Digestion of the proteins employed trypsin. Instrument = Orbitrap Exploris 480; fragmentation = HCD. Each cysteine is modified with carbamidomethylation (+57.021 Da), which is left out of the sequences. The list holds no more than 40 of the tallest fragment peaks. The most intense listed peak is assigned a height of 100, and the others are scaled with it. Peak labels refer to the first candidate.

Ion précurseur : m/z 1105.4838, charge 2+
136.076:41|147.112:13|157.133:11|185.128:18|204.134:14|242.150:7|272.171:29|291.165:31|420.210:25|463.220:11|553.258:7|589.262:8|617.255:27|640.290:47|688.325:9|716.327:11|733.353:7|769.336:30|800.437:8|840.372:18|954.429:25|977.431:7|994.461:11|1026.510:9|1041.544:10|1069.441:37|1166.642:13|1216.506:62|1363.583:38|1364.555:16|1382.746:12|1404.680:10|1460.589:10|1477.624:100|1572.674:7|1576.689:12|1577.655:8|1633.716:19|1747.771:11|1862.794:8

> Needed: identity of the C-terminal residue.
Lysine (K)

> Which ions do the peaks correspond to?
147.112 = y1+ +K, 204.134 = y2+ +G, 291.165 = y3+ +S, 420.210 = y4+ +E, 640.290 = y6+ +GY, 769.336 = y7+ +E, 840.372 = y8+ +A, 954.429 = y9+ +N, 1069.441 = y10+ +D, 1216.506 = y11+ +F, 1363.583 = y12+ +F, 1477.624 = y13+ +N, 1576.689 = y14+ +V, 1633.716 = y15+ +G, 1747.771 = y16+ +N, 1862.794 = y17+ +D, 185.128 = b2+ +LA, 463.220 = b4+ +YD, 733.353 = b7+ +NGV, 994.461 = b9+ +NF, 1460.589 = y13-NH3+, 617.255 = b6-NH3+, 716.327 = b7-NH3+, 977.431 = b9-NH3+, 157.133 = a2+, 136.076 = immonium Y

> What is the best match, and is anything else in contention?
{"LAYDNGVNFFDNAEGYESGK": 0.99}

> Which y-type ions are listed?
y1, y2, y3, y4, y6, y7, y8, y9, y10, y11, y12, y13, y14, y15, y16 and y17.

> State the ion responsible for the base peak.
The m/z 1477.624 peak is y13+, meaning the last 13 residues (NFFDNAEGYESGK), charge 1+.